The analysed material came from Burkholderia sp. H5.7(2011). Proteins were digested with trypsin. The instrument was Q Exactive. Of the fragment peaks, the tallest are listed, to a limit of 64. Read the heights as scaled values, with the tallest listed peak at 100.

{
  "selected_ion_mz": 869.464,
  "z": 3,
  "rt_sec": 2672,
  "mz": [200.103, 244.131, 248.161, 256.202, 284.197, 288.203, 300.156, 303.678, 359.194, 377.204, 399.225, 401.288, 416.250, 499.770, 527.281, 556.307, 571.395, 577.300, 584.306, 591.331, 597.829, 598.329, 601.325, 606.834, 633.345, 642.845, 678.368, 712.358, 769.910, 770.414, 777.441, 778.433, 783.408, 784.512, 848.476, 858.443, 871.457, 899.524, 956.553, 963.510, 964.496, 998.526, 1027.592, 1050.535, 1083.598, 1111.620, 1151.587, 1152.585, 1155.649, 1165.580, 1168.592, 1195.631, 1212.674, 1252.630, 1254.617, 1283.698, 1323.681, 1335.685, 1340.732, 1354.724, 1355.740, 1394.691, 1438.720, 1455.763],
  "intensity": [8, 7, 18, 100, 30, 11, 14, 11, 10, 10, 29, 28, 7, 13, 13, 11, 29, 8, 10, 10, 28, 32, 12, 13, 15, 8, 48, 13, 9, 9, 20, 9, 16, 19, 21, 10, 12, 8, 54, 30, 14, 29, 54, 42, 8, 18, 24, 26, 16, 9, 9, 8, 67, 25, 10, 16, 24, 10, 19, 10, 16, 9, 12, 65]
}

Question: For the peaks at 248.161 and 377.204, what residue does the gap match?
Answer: The gap amounts to 129.043; the matching residue is glutamate (E) at residue mass 129.043.

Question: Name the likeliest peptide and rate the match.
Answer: LGEIARETQLTAATTSDAVSTLETK, high

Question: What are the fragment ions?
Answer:
* 248.161 = y2
* 377.204 = y3
* 591.331 = y5
* 678.368 = y6
* 777.441 = y7
* 848.476 = y8
* 963.510 = y9
* 1050.535 = y10
* 1151.587 = y11
* 1252.630 = y12
* 1323.681 = y13
* 1394.691 = y14
* 300.156 = b3
* 998.526 = b9
* 499.770 = b9^2
* 1111.620 = b10
* 556.307 = b10^2
* 1212.674 = b11
* 606.834 = b11^2
* 1283.698 = b12
* 1354.724 = b13
* 1455.763 = b14
* 359.194 = y3-18
* 1195.631 = b11-17
* 597.829 = b11-18^2
* 598.329 = b11-17^2
* 633.345 = b12-18^2
* 769.910 = b15-18^2
* 770.414 = b15-17^2
* 244.131 = int. TAA
* 1152.585 = y11 iso1

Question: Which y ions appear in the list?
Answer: y2, y3, y5, y6, y7, y8, y9, y10, y11, y12, y13 and y14.

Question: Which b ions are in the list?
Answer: b3, b9, b10, b11, b12, b13 and b14.

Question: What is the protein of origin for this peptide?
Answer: MarR family transcriptional regulator (WT26_03710, A0A1B4PMP0, Burkholderia cepacia), residues 58 to 82; the same sequence is also encoded elsewhere (other genes: 10).

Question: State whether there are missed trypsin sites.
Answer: 1 (after R6).